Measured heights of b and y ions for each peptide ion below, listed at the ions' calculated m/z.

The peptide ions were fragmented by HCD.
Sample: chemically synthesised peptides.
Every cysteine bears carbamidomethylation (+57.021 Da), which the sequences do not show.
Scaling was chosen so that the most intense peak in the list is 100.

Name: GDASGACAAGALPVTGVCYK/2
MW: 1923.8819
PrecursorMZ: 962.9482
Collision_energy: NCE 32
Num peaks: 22
147.113 3 y1
244.093 2 b3
310.176 6 y2
388.146 2 b5
459.183 11 b6
470.207 31 y3
569.275 6 y4
619.214 3 b7
626.297 17 y5
690.251 6 b8
727.344 31 y6
761.288 5 b9
826.413 3 y7
889.347 6 b11
923.466 100 y8
1002.431 5 b12
1036.550 26 y9
1107.587 10 y10
1164.608 43 y11
1235.645 30 y12
1306.682 17 y13
1466.713 8 y14

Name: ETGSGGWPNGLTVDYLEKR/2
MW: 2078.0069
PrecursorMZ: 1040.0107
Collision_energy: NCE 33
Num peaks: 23
175.119 16 y1
303.214 19 y2
432.173 1 b5
432.257 9 y3
489.194 7 b6
545.341 6 y4
675.273 18 b7
702.878 27 y12++
708.404 34 y5
795.917 6 y13++
823.431 16 y6
824.428 11 y14++
852.939 1 y15++
896.455 2 y16++
922.499 11 y7
924.966 4 y17++
975.489 2 y18++
1023.547 29 y8
1136.631 7 y9
1193.652 17 y10
1307.695 11 y11
1404.748 100 y12
1647.849 2 y14

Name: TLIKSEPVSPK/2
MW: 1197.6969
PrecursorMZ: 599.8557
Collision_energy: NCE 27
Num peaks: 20
147.113 6 y1
215.139 100 b2
244.166 77 y2
328.223 22 b3
331.198 28 y3
385.226 1 b7++
436.248 34 y8++
456.318 4 b4
492.790 93 y9++
526.803 1 b10++
527.319 32 y5
543.350 7 b5
549.332 15 y10++
656.361 13 y6
672.393 17 b6
743.393 94 y7
868.514 9 b8
871.488 71 y8
955.546 23 b9
984.572 41 y9

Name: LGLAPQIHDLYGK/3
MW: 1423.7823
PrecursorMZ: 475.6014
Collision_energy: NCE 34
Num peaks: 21
147.113 11 y1
171.113 55 b2
204.134 30 y2
284.197 10 b3
355.234 2 b4
366.687 4 y6++
367.198 17 y3
423.229 2 y7++
480.282 16 y4
487.259 4 y8++
535.785 100 y9++
571.304 19 y10++
580.345 1 b6
595.309 17 y5
656.356 3 y12++
732.367 37 y6
845.452 31 y7
945.515 2 b9
973.510 10 y8
1070.563 25 y9
1141.600 3 y10

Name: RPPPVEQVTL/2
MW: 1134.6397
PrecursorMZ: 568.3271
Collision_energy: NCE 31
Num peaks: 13
132.102 22 y1
233.150 67 y2
254.161 51 b2
338.692 21 b6++
402.722 91 b7++
452.256 36 b8++
502.780 17 b9++
547.335 21 b5
676.378 53 b6
804.436 100 b7
882.493 19 y8
903.505 80 b8
1004.552 11 b9

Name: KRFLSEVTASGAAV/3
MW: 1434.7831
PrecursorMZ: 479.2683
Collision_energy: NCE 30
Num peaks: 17
118.086 100 y1
189.123 54 y2
381.219 2 b6++
430.753 6 b7++
481.277 10 b8++
516.795 25 b9++
545.356 3 b4
560.311 15 b10++
588.822 66 b11++
624.341 68 b12++
632.388 3 b5
659.859 17 b13++
761.430 6 b6
860.499 12 b7
961.547 7 b8
1032.584 6 b9
1176.637 6 b11

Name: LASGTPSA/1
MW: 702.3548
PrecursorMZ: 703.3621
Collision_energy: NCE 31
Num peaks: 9
177.087 4 y2
185.128 5 b2
272.160 2 b3
274.140 100 y3
329.182 1 b4
375.187 5 y4
430.230 11 b5
519.241 2 y6
527.282 2 b6

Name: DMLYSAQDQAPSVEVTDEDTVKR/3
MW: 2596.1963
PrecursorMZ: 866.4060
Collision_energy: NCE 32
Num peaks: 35
175.119 12 y1
247.075 100 b2
303.214 5 y2
360.159 43 b3
402.282 2 y3
431.717 1 y7++
482.241 3 y8++
503.330 15 y4
523.222 5 b4
531.775 2 y9++
596.296 2 y10++
610.254 2 b5
618.357 7 y5
645.830 3 y11++
681.291 2 b6
689.346 2 y12++
737.873 35 y13++
747.400 16 y6
773.391 11 y14++
837.421 4 y15++
862.427 11 y7
894.934 6 y16++
958.963 3 y17++
963.474 29 y8
994.482 5 y18++
1037.998 8 y19++
1062.543 19 y9
1119.530 6 y20++
1191.585 24 y10
1290.654 6 y11
1377.686 8 y12
1474.738 69 y13
1545.776 10 y14
1673.834 2 y15
1788.861 2 y16

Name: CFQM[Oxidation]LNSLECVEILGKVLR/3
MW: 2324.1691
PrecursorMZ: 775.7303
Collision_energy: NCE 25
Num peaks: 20
175.119 15 y1
308.106 44 b2
343.240 7 y6++
387.271 7 y3
436.165 43 b3
572.388 39 y5
583.200 23 b4
593.852 12 y10++
658.374 21 y11++
685.472 35 y6
696.284 11 b5
714.916 10 y12++
758.432 29 y13++
798.556 17 y7
815.453 100 y14++
871.995 60 y15++
927.599 27 y8
945.513 70 y16++
1009.542 54 y17++
1186.698 12 y10

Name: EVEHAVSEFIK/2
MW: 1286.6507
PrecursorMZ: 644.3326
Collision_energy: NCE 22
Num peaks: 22
147.113 48 y1
229.118 23 b2
260.197 17 y2
358.161 11 b3
407.265 20 y3
441.204 3 b8++
465.756 88 y8++
495.220 35 b4
514.738 5 b9++
530.277 100 y9++
536.308 7 y4
566.257 35 b5
579.811 23 y10++
623.340 36 y5
665.325 30 b6
722.408 44 y6
793.445 70 y7
881.400 18 b8
930.504 39 y8
1028.468 36 b9
1059.547 30 y9
1141.552 39 b10

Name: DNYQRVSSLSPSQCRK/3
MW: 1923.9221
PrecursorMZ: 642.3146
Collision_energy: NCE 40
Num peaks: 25
147.113 28 y1
230.077 38 b2
339.154 7 b5++
339.671 8 y5++
388.198 31 y6++
393.140 7 b3
431.714 6 y7++
432.204 4 b7++
521.199 5 b4
575.288 3 y10++
591.303 21 y4
677.300 21 b5
678.335 66 y5
702.872 6 y12++
766.902 3 y13++
775.388 100 y6
848.433 7 y14++
862.420 33 y7
863.401 18 b7
950.433 34 b8
975.504 5 y8
1062.536 5 y9
1063.517 9 b9
1149.568 3 y10
1150.549 6 b10

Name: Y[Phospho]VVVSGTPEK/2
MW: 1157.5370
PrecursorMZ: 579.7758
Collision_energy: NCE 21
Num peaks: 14
147.113 2 y1
343.105 49 b2
373.208 21 y3
408.727 4 y8++
442.174 73 b3
474.256 3 y4
531.277 20 y5
541.242 39 b4
618.309 100 y6
628.274 8 b5
685.296 1 b6
717.378 82 y7
786.343 11 b7
816.446 59 y8

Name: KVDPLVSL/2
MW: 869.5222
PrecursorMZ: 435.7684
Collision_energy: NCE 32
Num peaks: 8
132.102 71 y1
219.134 100 y2
228.171 5 b2
343.198 40 b3
440.250 11 b4
553.334 58 b5
652.403 35 b6
739.435 9 b7

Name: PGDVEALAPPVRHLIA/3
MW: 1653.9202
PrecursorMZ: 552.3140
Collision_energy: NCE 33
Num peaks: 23
155.081 3 b2
203.139 13 y2
270.108 24 b3
316.223 1 y3
369.177 15 b4
403.256 11 y7++
451.782 100 y8++
453.282 2 y4
487.301 6 y9++
498.219 26 b5
543.843 2 y10++
569.257 18 b6
601.830 4 b12++
609.383 4 y5
670.359 21 b13++
682.341 33 b7
708.452 5 y6
726.902 8 b14++
753.378 13 b8
805.504 58 y7
902.557 71 y8
973.594 11 y9
1086.678 3 y10